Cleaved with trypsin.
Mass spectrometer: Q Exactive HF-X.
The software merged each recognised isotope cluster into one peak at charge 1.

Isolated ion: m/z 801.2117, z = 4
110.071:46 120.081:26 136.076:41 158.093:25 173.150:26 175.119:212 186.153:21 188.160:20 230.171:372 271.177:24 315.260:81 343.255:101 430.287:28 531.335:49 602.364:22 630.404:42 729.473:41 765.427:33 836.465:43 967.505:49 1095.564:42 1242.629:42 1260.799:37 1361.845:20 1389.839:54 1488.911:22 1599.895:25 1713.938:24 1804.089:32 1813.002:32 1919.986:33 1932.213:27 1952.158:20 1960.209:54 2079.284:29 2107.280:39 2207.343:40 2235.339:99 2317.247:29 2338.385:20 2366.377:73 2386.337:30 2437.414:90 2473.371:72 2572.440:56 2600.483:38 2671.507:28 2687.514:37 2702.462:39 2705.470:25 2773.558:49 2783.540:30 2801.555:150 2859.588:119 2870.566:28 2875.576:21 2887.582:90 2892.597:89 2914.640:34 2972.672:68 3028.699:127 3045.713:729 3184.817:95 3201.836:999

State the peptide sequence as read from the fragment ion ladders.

Charge 4+ and m/z 801.2117 put the neutral mass of the precursor at 3200.818 Da.

y series read C-terminus first; origin at water plus a proton (19.018):
y1 175.119: +156.101 = R
y ion 602.364: +427.245 = an unread stretch
y ion 765.427: +163.063 = Y
y ion 836.465: +71.038 = A
y ion 967.505: +131.040 = M
y ion 1095.564: +128.059 = Q
y ion 1242.629: +147.065 = F
y ion 1599.895: +357.266 = K(+229.16)
y ion 1713.938: +114.043 = N
y ion 1813.002: +99.064 = V
y ion 2386.337: +573.335 = an unread stretch
y ion 2473.371: +87.034 = S
y ion 2572.440: +99.069 = V
y ion 2671.507: +99.067 = V
y ion 2859.588: +188.081 = tentatively G + M, or S + T, order unknown
Last y ion to whole peptide (MH+): 342.24 = L/I with the terminal +229.16

b ladder (N-terminus first), start = proton (1.007):
b1 343.255: +342.248 = L/I with the terminal +229.16
b2 430.287: +87.032 = S
b3 531.335: +101.048 = T
b4 630.404: +99.069 = V
b5 729.473: +99.069 = V
b ion 1260.799: +531.326 = an unread stretch
b ion 1389.839: +129.040 = E
b ion 1488.911: +99.072 = V
b ion 1960.209: +471.298 = tentatively K(+229.16) + N, order unknown
b ion 2107.280: +147.071 = F
b ion 2235.339: +128.059 = Q
b ion 2366.377: +131.038 = M
b ion 2437.414: +71.037 = A
b ion 2600.483: +163.069 = Y
b ion 2687.514: +87.031 = S
b ion 2801.555: +114.041 = N
b ion 2914.640: +113.085 = L/I
Final b -> MH+ less water: 269.17 = tentatively L/I + R, order unknown

b 1260.799 plus y 2386.337 differs from the neutral mass plus two protons by 444.30 = tentatively K(+229.16) + S, order unknown
b 2914.640 plus y 175.119 differs from the neutral mass plus two protons by 113.07 = L/I

Sequence with mass gaps: [+229.1629]-LSTVVS[444.30]EVNK[+229.1629]FQMAYSNLLR. Any L could be I.

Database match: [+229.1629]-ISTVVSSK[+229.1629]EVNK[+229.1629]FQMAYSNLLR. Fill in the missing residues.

Gap 444.30 -> SK[+229.1629] (444.290)
Calculated mass 3200.820 Da; observed 3200.818 Da.

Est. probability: 0.99
Peak labels: 120.08 [F immonium], 136.08 [Y immonium], 158.09 [y1-17], 175.12 [y1], 230.17 [cleaved tag], 271.18 [y2-17], 315.26 [a1], 343.26 [b1], 430.29 [b2], 531.34 [b3], 602.36 [y5], 630.40 [b4], 729.47 [b5], 765.43 [y6], 836.47 [y7], 967.51 [y8], 1095.56 [y9], 1242.63 [y10], 1260.80 [b8], 1361.85 [a9], 1389.84 [b9], 1488.91 [b10], 1599.90 [y11], 1713.94 [y12], 1813.00 [y13], 1932.21 [a12], 1960.21 [b12], 2079.28 [a13], 2107.28 [b13], 2207.34 [a14], 2235.34 [b14], 2338.39 [a15], 2366.38 [b15], 2386.34 [y16], 2437.41 [b16], 2473.37 [y17], 2572.44 [y18], 2600.48 [b17], 2671.51 [y19], 2687.51 [b18], 2773.56 [a19], 2783.54 [b19-18], 2801.56 [b19], 2859.59 [y21], 2914.64 [b20], 3201.84 [precursor]